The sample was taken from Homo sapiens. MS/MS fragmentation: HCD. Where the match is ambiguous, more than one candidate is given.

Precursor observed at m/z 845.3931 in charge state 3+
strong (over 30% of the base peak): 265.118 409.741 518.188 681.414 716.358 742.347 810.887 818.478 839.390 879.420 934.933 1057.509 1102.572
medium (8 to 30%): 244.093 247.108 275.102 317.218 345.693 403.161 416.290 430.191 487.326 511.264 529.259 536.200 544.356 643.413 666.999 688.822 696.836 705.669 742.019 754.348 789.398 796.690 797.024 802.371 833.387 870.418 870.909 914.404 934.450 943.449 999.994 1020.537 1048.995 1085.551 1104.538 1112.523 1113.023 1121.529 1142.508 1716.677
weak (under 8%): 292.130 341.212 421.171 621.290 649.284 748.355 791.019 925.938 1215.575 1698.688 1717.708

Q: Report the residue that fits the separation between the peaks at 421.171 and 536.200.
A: The difference is 115.029, which corresponds to aspartate (D), residue mass 115.027.

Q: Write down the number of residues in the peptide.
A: The peptide is 20 residues long.

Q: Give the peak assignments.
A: y4 (544.356), y5 (681.414), y5++ (341.212), y6 (818.478), y6++ (409.741), y8 (1020.537), y11++ (696.836), y12++ (754.348), y13++ (810.887), y14++ (879.420), y15++ (943.449), y16++ (999.994), y17++ (1057.509), y18++ (1121.529), b3 (421.171), b4 (536.200), b5 (649.284), b7 (914.404), b9 (1142.508), b14 (1716.677), y13-NH3++ (802.371), y14-H2O++ (870.418), y14-NH3++ (870.909), y15-H2O++ (934.450), y15-NH3++ (934.933), y17-NH3++ (1048.995), y18-H2O++ (1112.523), y18-NH3++ (1113.023), b2-H2O (275.102), b3-H2O (403.161), b4-H2O (518.188), b14-H2O (1698.688), a2 (265.118), a5 (621.290), precursor-H2O+++ (839.390), internal-QD (244.093), internal-YQ (292.130)

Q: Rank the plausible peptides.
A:
  EYQDLQHLDNEESDHHQLRK, 0.99

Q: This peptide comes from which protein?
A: Asialoglycoprotein receptor 1 (ASGR1, P07306), residues 4 to 23.

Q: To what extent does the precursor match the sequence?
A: From the calculated m/z, 845.3933, an error of -0.3 ppm follows.

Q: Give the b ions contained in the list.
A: b3, b4, b5, b7, b9 and b14.